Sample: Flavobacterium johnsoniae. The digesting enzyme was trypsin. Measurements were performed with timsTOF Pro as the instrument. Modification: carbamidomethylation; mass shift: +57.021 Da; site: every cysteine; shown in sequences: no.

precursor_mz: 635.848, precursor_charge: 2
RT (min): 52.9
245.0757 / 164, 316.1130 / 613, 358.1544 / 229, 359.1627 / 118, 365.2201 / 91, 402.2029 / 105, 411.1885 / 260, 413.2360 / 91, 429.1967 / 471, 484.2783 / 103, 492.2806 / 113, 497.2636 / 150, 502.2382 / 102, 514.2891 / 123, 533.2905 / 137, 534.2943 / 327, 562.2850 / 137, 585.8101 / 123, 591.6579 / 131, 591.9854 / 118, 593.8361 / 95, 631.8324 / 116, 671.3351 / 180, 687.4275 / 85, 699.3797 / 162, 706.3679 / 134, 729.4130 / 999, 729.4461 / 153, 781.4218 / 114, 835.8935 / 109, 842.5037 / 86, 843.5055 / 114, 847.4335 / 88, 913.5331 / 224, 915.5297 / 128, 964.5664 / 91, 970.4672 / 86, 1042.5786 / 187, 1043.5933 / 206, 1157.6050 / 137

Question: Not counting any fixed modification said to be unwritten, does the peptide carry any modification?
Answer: No, there is none to report.

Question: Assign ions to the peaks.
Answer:
mz,ion
533.2905,y5+
729.4130,y7+
842.5037,y8+
913.5331,y9+
1042.5786,y10+
1157.6050,y11+
358.1544,b3+
429.1967,b4+
413.2360,y8-NH3++
411.1885,b4-H2O+
316.1130,int(DEA)

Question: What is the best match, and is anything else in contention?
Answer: IDEALPVVSEAK (99%)

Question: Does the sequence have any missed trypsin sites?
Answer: Count: 0.

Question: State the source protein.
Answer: Cytochrome c biogenesis protein, transmembrane region (Fjoh_2139, A5FHZ7), residues 167 to 178.

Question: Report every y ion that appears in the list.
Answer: y5, y7, y8, y9, y10 and y11.